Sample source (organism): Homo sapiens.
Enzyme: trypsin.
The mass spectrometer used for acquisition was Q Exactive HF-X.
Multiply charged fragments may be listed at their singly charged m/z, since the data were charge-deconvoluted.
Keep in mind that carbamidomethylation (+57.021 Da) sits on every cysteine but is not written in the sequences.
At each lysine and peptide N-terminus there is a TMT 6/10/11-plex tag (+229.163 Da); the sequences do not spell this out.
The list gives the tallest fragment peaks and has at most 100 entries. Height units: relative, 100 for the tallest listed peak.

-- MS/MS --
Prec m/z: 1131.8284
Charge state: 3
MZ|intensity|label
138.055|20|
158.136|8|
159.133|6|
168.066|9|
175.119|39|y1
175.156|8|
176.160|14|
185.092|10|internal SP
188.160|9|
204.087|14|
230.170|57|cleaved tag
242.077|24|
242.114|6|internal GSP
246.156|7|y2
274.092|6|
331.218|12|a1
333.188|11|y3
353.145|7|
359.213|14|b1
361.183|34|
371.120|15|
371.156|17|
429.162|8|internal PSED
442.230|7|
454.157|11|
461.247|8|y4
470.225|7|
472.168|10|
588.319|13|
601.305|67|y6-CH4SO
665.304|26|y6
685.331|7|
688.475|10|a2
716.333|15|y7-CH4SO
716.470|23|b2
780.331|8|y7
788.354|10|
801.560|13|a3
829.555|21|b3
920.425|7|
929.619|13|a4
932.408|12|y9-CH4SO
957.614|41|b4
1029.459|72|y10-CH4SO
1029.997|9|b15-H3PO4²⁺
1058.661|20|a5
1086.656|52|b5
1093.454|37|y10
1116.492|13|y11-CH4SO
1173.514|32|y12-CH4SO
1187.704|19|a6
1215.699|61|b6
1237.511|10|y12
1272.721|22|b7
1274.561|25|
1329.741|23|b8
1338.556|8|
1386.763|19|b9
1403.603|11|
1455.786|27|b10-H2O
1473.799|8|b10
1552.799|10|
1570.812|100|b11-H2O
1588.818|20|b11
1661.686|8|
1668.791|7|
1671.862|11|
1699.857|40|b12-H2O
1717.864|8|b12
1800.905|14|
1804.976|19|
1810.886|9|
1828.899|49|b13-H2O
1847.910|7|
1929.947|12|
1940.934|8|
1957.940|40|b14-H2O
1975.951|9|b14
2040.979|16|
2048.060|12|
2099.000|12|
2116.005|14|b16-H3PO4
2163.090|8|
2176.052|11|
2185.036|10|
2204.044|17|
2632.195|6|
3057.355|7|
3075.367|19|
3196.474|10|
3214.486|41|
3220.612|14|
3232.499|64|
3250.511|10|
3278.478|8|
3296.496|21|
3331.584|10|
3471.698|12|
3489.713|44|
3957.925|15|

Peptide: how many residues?
The peptide is 27 residues long.

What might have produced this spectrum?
{"EKLQEEGGGSDEEET[+79.9663]GSPSEDGM[+15.9949]QSAR": 0.85, "EKLQEEGGGSDEEETGS[+79.9663]PSEDGM[+15.9949]QSAR": 0.15}

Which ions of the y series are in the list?
y1, y2, y3, y4, y6, y7, y10 and y12.

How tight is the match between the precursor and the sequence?
Theoretical m/z = 1131.8274, thus error = +0.9 ppm.

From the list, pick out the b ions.
b1, b2, b3, b4, b5, b6, b7, b8, b9, b10, b11, b12 and b14.

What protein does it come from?
Periodic tryptophan protein 1 homolog (PWP1, Q13610), residues 41 to 67.